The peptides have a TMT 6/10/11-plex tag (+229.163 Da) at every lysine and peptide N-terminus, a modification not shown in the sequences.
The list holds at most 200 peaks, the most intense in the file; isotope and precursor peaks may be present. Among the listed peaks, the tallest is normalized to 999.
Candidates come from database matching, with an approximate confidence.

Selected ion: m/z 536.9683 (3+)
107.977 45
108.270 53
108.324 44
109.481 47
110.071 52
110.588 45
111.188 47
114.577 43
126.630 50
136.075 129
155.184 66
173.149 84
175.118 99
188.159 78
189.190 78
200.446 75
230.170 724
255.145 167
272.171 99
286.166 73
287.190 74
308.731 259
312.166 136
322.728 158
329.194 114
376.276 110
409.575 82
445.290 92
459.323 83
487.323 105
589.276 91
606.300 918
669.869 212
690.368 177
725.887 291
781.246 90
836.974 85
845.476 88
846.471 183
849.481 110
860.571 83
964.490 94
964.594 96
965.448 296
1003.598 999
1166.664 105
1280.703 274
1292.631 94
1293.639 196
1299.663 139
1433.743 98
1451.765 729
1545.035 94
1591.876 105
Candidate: GKPFDYNGPR, very strong, 99%
Molecular formula: C68[13C]8H115N17[15N]2O19 | Precursor mass error: +0.3 ppm
Ion assignments: b5 1003.598 | y5 606.300 | cleaved tag 230.170 | y8 965.448 | b7 1280.703 | y2-NH3 255.145 | b2^2 322.728 | y3-NH3 312.166 | immonium Y 136.075 | y3 329.194 | b6 1166.664 | y1 175.118 | y2 272.171 | y5-NH3 589.276 | b1 287.190

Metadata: The sample is from Canis lupus familiaris. Time-resolved APEX2 proximity proteomics of ZO-1 in MDCK-II cells after a calcium switch, to follow how tight junction composition changes during belt assembly. Samples are compared with the calcium-depleted state (time zero) using TMT10plex labelling. Recorded for this sample: strain: MDCK-II. enzyme=trypsin. Acquired on Orbitrap Fusion Lumos.